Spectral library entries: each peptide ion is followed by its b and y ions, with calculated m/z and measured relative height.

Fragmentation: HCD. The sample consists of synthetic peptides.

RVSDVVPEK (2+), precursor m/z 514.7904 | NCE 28
{147.1128, 24%} y1
{276.1554, 6%} y2
{373.2082, 74%} y3
{458.2358, 15%} b4
{472.2766, 2%} y4
{557.3042, 19%} b5
{571.3450, 6%} y5
{656.3726, 100%} b6
{773.4039, 2%} y7
{882.4680, 23%} b8

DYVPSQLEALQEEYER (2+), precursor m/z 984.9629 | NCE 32
{175.1190, 12%} y1
{279.0975, 70%} b2
{304.1616, 5%} y2
{378.1660, 6%} b3
{467.2249, 13%} y3
{596.2675, 14%} y4
{704.3412, 2%} y11^2
{725.3101, 21%} y5
{796.3835, 37%} y13^2
{803.3934, 1%} b7
{845.9178, 6%} y14^2
{853.3687, 37%} y6
{966.4527, 35%} y7
{1037.4899, 58%} y8
{1166.5323, 65%} y9
{1279.6165, 46%} y10
{1407.6750, 11%} y11
{1494.7070, 22%} y12
{1591.7599, 100%} y13

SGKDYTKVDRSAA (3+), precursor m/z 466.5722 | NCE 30
{145.0608, 8%} b2
{161.0921, 5%} y2
{273.1557, 4%} b3
{309.6639, 8%} y6^2
{373.7114, 16%} y7^2
{388.1827, 23%} b4
{390.6980, 5%} b7^2
{404.2252, 13%} y4
{424.2352, 13%} y8^2
{440.2322, 12%} b8^2
{505.7669, 24%} y9^2
{519.2521, 77%} y5
{551.2460, 14%} b5
{563.2804, 45%} y10^2
{618.3206, 100%} y6
{619.3122, 31%} b11^2
{627.3279, 23%} y11^2
{652.2937, 21%} b6
{654.8307, 5%} b12^2
{655.8386, 28%} y12^2
{746.4155, 22%} y7
{780.3887, 9%} b7
{847.4632, 5%} y8

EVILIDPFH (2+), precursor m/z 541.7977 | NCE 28
{156.0768, 29%} y1
{229.1183, 60%} b2
{303.1452, 8%} y2
{342.2024, 28%} b3
{371.2001, 6%} y6^2
{400.1979, 92%} y3
{427.7422, 4%} y7^2
{455.2864, 12%} b4
{515.2249, 66%} y4
{628.3090, 100%} y5
{741.3930, 90%} y6
{854.4771, 61%} y7

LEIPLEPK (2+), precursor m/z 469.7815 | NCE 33
{147.1128, 6%} y1
{243.1339, 100%} b2
{244.1656, 64%} y2
{292.1761, 13%} y5^2
{348.7182, 2%} y6^2
{373.2082, 8%} y3
{453.2708, 14%} b4
{486.2922, 7%} y4
{583.3450, 89%} y5
{696.4291, 32%} y6
{825.4716, 9%} y7

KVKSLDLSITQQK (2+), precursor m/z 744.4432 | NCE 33
{147.1128, 41%} y1
{228.1707, 59%} b2
{275.1714, 55%} y2
{356.2656, 36%} b3
{403.2299, 23%} y3
{443.2976, 9%} b4
{504.2776, 100%} y4
{543.3319, 9%} b10^2
{556.3817, 18%} b5
{607.3611, 9%} b11^2
{617.3617, 23%} y5
{630.8615, 100%} y11^2
{671.4086, 36%} b6
{680.3958, 14%} y12^2
{704.3937, 55%} y6
{784.4927, 23%} b7
{817.4778, 45%} y7
{871.5247, 23%} b8
{932.5048, 59%} y8
{984.6088, 27%} b9
{1045.5887, 32%} y9
{1085.6565, 18%} b10
{1132.6208, 82%} y10
{1213.7151, 18%} b11
{1260.7158, 50%} y11
{1341.7737, 9%} b12
{1359.7842, 14%} y12

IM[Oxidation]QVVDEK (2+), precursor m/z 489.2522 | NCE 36
{147.1128, 61%} y1
{261.1267, 36%} b2
{276.1554, 100%} y2
{389.1853, 25%} b3
{391.1823, 70%} y3
{432.7102, 4%} y7^2
{488.2537, 7%} b4
{490.2508, 71%} y4
{589.3192, 40%} y5
{717.3777, 29%} y6
{864.4131, 24%} y7

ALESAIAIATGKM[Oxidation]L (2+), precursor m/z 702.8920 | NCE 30
{132.1019, 14%} y1
{185.1284, 100%} b2
{279.1373, 41%} y2
{314.1711, 28%} b3
{407.2323, 21%} y3
{464.2537, 48%} y4
{472.2402, 68%} b5
{565.3014, 72%} y5
{585.3243, 35%} b6
{636.3385, 96%} y6
{637.3447, 20%} b13^2
{656.3614, 39%} b7
{749.4226, 54%} y7
{769.4454, 11%} b8
{820.4597, 97%} y8
{840.4825, 12%} b9
{933.5438, 42%} y9
{941.5302, 4%} b10
{998.5517, 5%} b11
{1004.5809, 18%} y10
{1091.6129, 24%} y11
{1220.6555, 20%} y12
{1273.6820, 3%} b13

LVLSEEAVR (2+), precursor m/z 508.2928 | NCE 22
{175.1190, 2%} y1
{213.1598, 64%} b2
{274.1874, 2%} y2
{326.2438, 11%} b3
{345.2245, 3%} y3
{402.2165, 26%} y7^2
{413.2758, 3%} b4
{451.7507, 3%} y8^2
{474.2671, 6%} y4
{603.3097, 11%} y5
{690.3417, 41%} y6
{803.4258, 100%} y7
{902.4942, 4%} y8

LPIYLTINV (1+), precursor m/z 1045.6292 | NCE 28
{211.1441, 20%} b2
{232.1292, 8%} y2
{324.2282, 20%} b3
{345.2133, 8%} y3
{487.2915, 100%} b4
{600.3755, 61%} b5
{701.4232, 67%} b6
{722.4083, 10%} y6
{814.5073, 25%} b7
{928.5502, 20%} b8